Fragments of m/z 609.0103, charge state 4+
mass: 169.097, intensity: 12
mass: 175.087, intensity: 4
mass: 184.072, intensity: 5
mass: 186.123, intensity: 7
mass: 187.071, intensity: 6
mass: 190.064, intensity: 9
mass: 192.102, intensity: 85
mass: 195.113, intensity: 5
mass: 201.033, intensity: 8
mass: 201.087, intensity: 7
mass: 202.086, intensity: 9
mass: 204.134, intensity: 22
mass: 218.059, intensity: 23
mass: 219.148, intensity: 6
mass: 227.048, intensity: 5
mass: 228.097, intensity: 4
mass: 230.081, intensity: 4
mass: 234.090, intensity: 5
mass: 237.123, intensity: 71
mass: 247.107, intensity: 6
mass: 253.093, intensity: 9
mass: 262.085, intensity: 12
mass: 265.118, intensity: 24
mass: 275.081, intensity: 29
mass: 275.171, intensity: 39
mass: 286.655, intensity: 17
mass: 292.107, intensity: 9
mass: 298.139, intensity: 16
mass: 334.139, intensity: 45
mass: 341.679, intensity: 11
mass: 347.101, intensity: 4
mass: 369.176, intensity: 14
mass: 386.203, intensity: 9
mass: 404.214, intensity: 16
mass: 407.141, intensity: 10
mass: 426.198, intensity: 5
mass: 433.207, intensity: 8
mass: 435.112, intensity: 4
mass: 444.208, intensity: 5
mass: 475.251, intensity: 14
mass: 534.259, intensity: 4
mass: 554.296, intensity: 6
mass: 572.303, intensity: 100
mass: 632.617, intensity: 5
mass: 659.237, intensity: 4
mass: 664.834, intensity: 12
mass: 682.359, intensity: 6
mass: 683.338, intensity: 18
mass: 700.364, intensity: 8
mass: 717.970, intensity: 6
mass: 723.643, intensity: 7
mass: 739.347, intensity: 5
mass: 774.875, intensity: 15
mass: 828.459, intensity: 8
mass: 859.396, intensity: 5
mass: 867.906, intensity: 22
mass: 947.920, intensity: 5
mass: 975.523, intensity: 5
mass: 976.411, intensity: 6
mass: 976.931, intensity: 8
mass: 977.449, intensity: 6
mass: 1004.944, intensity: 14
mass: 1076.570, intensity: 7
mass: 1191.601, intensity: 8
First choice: YTC(cam)GGC(cam)GEGYHDTFKQPAEAGK
Est. probability: 99%
Mods: carbamidomethylation on C3 and carbamidomethylation on C6
Elemental formula: C103H149N29O36S2
Monoisotopic mass: 2432.0161 Da
Share of listed intensity explained: 72%
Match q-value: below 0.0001
Peak annotations: 572.303 y6 | 237.123 a2 | 275.171 y3 | 275.081 C(cam)GG internal | 265.118 b2 | 218.059 C(cam)G internal | 204.134 y2 | 867.906 y16++ | 683.338 y7-NH3 | 286.655 y6++ | 298.139 PAE internal | 404.214 y4 | 774.875 y14++ | 369.176 PAEA internal | 1004.944 y19++ | 475.251 y5 | 169.097 PA internal | 262.085 TC(cam) internal | 664.834 y12++ | 341.679 y7-H2O++ | 407.141 b3-H2O | 253.093 HD internal | 386.203 y4-H2O | 190.064 C(cam)G-CO internal | 828.459 y8 | 1191.601 y11 | 700.364 y7 | 201.087 AE internal | 186.123 y2-H2O | 1076.570 y10 | 723.643 y20+++ | 554.296 y6-H2O | 247.107 b2-H2O | 187.071 GE internal | 947.920 y17++ | 234.090 TC(cam)-CO internal | 975.523 y9 | 859.396 y16-NH3++ | 426.198 QPAE internal | 435.112 C(cam)GGC(cam) internal | 347.101 C(cam)GE internal

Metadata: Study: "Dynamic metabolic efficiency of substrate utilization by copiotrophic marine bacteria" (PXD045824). The study covers Alteromonas macleodii and Ruegeria pomeroyi DSS-3. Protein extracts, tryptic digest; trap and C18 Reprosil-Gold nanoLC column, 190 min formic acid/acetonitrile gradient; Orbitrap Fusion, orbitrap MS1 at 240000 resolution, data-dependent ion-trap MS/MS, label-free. Sample details: strain: DSS-3; material: cells; medium: acetate. The protease used was trypsin. Analysis was carried out on Orbitrap Fusion.